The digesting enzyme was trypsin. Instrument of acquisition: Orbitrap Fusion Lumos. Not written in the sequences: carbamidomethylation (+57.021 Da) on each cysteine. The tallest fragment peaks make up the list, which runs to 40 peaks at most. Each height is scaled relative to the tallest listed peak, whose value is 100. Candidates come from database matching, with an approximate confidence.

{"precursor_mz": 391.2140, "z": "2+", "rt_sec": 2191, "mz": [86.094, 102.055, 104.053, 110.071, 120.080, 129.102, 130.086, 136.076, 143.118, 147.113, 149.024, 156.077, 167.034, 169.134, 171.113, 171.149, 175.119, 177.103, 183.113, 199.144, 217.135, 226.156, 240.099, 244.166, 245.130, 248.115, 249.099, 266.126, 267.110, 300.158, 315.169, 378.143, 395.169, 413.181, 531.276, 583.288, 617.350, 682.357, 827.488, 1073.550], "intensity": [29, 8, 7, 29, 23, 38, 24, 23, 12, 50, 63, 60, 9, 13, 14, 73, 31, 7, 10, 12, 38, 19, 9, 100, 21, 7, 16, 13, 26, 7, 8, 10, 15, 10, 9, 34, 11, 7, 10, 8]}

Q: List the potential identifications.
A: VVGIEQH
Posterior probability: 95%

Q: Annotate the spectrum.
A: Imm-E (102.055); Imm-H (110.071); y1 (156.077); a2 (171.149); b2 (199.144); y2-H2O (266.126); y2-NH3 (267.110); GIE internal (300.158); y3-H2O (395.169); y3 (413.181); y5 (583.288); y6 (682.357)

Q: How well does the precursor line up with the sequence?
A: Since the calculated m/z is 391.2138, the error works out to +0.6 ppm.

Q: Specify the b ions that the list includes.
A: b2.

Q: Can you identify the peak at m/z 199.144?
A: m/z 199.144, ion b2, the first 2 residues (VV), charge 1+.

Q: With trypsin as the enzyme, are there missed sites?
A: No missed sites.